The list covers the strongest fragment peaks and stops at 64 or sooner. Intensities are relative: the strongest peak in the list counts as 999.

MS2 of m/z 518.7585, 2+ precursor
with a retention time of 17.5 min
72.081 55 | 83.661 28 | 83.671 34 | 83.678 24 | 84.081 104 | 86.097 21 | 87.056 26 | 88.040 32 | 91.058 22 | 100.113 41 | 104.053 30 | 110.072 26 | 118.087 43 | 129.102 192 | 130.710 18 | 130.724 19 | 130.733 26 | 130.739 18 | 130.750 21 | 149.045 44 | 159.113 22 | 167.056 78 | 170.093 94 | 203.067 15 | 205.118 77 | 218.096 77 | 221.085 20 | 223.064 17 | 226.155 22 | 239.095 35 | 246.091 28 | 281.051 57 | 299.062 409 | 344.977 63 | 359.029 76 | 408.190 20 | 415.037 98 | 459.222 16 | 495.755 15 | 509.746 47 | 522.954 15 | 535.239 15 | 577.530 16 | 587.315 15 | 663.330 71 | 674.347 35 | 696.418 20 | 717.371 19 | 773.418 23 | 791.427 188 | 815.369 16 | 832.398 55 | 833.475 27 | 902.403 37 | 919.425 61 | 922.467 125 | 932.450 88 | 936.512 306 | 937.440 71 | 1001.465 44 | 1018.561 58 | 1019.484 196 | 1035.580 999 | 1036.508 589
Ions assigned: 1036.508: precursor; 791.427: y7; 922.467: y8; 84.081: immonium K-NH3; 218.096: a2; 205.118: y2; 663.330: y6; 919.425: b8; 832.398: b7; 72.081: immonium V; 118.087: y1; 902.403: b8-NH3; 88.040: immonium D; 104.053: immonium M; 246.091: b2; 87.056: a1; 773.418: y7-H2O; 408.190: b7-NH3^2; 717.371: b6; 815.369: b7-NH3; 535.239: y5
Ranked matches:
* NMKKQSDSV (confidence 0.99)
Modifications: none | Chemical formula: C41H73N13O16S | Calculated mass: 1035.5019 Da | Cleavages seen: 7 of 8 | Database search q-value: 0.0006 | Neutral mass: 1035.502 Da | Residues whose order the peaks leave open: Q5-S6

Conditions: Organism: Homo sapiens. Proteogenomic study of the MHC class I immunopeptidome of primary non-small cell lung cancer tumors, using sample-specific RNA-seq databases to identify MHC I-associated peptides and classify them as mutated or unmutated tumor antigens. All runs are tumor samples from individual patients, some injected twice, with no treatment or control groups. Conditions of this sample: material: lung tumor tissue; clinical group: non-small cell lung carcinoma; extract: MHC class I immunoprecipitation (W6/32), eluted peptides. Enzyme: none (no digestion step). What were the spectra measured on? orbitrap.